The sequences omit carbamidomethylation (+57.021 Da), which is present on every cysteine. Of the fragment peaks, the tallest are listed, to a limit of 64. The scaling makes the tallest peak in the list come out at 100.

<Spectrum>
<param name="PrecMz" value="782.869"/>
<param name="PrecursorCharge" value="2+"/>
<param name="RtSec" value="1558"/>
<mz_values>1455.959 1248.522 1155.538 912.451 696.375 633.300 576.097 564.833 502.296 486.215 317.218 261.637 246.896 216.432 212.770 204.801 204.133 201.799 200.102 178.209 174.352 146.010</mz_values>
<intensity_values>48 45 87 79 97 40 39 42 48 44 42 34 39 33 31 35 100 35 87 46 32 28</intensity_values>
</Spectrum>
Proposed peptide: (pyro)-QVAQNETDGHNALGK
Match probability: 0.90
Monoisotopic mass: 1563.7277 Da; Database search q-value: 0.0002; Protein match: Amino acid permease-associated region (Fjoh_2130, A5FI07); Organism: Flavobacterium johnsoniae; Order not shown by the fragments: Q1-Q4, N5-E6, T7-D8, G9-H10, N11-A12, G14-K15
Annotation:
200.102: AQ internal
204.133: y_2+
317.218: y_3+
502.296: y_5+
633.300: y_12-H2O++
696.375: y_7+
912.451: y_9+
1155.538: y_11+
1248.522: b_12+

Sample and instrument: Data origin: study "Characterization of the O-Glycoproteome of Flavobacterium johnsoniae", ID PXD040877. This one is from Flavobacterium johnsoniae UW101. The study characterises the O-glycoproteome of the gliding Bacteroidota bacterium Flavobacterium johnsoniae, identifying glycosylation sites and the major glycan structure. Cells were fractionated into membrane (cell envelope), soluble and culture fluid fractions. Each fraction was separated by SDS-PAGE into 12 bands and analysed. Sample conditions: strain: UW101; extract: SDS-PAGE gel bands, trypsin digest. Proteins were subjected to digestion with trypsin. Instrument = Orbitrap Fusion Lumos.